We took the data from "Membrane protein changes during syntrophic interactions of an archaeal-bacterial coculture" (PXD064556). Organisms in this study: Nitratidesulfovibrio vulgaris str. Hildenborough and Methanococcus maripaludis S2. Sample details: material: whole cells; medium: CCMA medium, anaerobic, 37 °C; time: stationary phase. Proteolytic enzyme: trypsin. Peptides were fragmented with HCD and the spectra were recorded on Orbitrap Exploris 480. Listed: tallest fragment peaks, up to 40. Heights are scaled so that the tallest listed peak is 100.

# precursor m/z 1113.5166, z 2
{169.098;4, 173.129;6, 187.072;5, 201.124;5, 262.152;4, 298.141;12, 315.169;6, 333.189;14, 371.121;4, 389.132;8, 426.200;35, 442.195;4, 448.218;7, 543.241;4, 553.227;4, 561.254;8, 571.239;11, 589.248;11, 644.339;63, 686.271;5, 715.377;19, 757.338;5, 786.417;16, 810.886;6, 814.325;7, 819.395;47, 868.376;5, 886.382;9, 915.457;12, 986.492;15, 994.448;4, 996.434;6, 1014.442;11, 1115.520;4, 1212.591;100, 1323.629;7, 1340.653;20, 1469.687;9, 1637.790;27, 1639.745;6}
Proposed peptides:
  SISDGEPAEQPEAEAAPVDASR (high, 99%)
Modifications: none
Monoisotopic mass: 2225.0084 Da
Precursor mass error: +4.6 ppm
Share of listed intensity explained: 92%
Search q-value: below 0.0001
Source protein: Transcriptional regulator, putative (DVU_3080, Q726M6)
Species: Nitratidesulfovibrio vulgaris
Neutral mass: 2225.019 Da
Peak assignments:
{169.098;4 [int(PA)], 173.129;6 [a(2)], 187.072;5 [int(GE)], 201.124;5 [b(2)], 262.152;4 [y(2)], 298.141;12 [int(EPA)], 315.169;6 [?], 333.189;14 [y(3)], 371.121;4 [?], 389.132;8 [int(SDGE)], 426.200;35 [int(PAEQ)], 442.195;4 [b(5)-H2O], 448.218;7 [y(4)], 543.241;4 [?], 553.227;4 [?], 561.254;8 [a(6)], 571.239;11 [b(6)-H2O], 589.248;11 [b(6)], 644.339;63 [y(6)], 686.271;5 [?], 715.377;19 [y(7)], 757.338;5 [b(8)], 786.417;16 [y(8)], 810.886;6 [y(16)-NH3(2+)], 814.325;7 [?], 819.395;47 [y(16)(2+)], 868.376;5 [b(9)-H2O], 886.382;9 [b(9)], 915.457;12 [y(9)], 986.492;15 [y(10)], 994.448;4 [?], 996.434;6 [b(10)-H2O], 1014.442;11 [b(10)], 1115.520;4 [?], 1212.591;100 [y(12)], 1323.629;7 [y(13)-NH3], 1340.653;20 [y(13)], 1469.687;9 [y(14)], 1637.790;27 [y(16)], 1639.745;6 [?]}